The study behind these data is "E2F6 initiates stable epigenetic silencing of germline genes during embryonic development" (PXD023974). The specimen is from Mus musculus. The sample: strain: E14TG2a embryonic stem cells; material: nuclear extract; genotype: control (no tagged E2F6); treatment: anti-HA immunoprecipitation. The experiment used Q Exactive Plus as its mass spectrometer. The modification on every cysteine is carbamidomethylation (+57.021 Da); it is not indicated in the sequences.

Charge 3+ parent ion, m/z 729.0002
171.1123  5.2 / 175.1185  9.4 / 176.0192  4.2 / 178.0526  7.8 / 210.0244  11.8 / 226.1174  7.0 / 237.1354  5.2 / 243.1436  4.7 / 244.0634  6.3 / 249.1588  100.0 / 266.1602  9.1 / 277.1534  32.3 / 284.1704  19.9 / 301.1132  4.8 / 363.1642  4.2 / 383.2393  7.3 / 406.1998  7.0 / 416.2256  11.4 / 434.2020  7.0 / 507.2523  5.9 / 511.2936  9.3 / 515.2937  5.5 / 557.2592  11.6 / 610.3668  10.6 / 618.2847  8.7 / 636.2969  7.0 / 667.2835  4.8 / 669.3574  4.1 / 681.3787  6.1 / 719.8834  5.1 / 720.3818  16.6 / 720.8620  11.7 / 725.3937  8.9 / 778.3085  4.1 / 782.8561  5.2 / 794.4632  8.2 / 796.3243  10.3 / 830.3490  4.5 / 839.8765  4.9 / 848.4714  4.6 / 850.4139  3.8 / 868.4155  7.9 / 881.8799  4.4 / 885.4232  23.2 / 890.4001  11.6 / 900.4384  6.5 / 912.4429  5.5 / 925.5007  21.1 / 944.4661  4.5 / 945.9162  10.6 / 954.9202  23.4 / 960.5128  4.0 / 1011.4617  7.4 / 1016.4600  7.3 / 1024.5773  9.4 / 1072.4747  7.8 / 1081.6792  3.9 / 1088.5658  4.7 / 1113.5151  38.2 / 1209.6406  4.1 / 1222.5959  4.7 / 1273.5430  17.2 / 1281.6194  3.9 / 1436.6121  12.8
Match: YLETNKYCPMCDVQVHK, secure, 99%
Mods: only the fixed ones; Precursor mass error: -0.7 ppm; Bonds covered: 15 of 16; Species: Mus musculus; Residues whose order the peaks leave open: H16-K17
Fragment matches: 249.16 a2, 1113.52 y9, 277.15 b2, 954.92 y15^2, 885.42 y7, 284.17 y2, 1273.54 y10, 1436.61 y11, 557.26 y9^2, 890.40 y14^2, 945.92 y15-18^2, 610.37 y5, 511.29 y4, 266.16 y2-18, 725.39 y6, 1072.47 b8, 1011.46 y16^2, 1016.46 y8, 383.24 y3, 406.20 b3, 507.25 int. TNKY, 912.44 b7, 237.14 int. VH, 782.86 y12^2, 839.88 y13^2, 243.14 int. NK, 881.88 y14-17^2